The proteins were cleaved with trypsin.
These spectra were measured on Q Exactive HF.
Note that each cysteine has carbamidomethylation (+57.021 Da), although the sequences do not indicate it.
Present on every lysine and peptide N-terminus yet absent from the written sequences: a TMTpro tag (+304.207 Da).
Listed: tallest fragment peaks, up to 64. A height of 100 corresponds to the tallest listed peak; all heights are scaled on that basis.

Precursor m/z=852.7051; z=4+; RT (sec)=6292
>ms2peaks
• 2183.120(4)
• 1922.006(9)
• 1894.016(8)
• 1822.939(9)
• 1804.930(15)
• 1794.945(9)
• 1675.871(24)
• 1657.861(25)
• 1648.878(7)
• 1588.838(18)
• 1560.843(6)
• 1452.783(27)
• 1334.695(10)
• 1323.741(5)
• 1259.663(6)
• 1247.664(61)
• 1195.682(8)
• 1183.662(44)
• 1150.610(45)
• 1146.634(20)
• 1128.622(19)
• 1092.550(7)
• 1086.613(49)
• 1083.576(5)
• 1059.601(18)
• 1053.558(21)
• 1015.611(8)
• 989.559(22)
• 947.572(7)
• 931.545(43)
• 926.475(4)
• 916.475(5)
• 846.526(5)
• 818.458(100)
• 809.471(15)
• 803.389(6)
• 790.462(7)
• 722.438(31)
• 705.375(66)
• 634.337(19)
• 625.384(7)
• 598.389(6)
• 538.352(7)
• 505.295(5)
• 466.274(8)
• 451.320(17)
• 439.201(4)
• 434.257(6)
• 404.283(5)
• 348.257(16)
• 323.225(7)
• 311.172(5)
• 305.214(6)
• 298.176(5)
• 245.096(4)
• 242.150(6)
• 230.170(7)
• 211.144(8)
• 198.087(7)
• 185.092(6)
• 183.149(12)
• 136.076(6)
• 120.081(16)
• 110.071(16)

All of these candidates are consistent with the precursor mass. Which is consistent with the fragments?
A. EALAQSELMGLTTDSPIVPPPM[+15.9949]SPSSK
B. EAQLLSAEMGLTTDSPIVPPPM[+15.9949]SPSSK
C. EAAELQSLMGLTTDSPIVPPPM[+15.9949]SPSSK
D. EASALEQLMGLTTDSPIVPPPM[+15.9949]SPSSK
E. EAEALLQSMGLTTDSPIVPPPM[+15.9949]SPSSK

The answer is EAEALLQSMGLTTDSPIVPPPM[+15.9949]SPSSK, option E. Ion matches (b and y): 12 for A, 12 for B, 14 for C, 12 for D and 17 for E.

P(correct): 99%
Marked peaks:
451.320: y1
538.352: y2
625.384: y3
722.438: y4
809.471: y5
1053.558: y7
1150.610: y8
1247.664: y9
434.257: b1
505.295: b2
634.337: b3
705.375: b4
818.458: b5
931.545: b6
1059.601: b7
1146.634: b8
1334.695: b10
989.559: y7-CH4SO
1086.613: y8-CH4SO
1183.662: y9-CH4SO
1128.622: b8-H2O
1259.663: b9-H2O
790.462: a5
183.149: internal-PI-CO
185.092: internal-SP
211.144: internal-PI
242.150: internal-LQ
245.096: internal-PM[+15.9949]
298.176: internal-SPI
439.201: internal-PPPM[+15.9949]
305.214: tag ion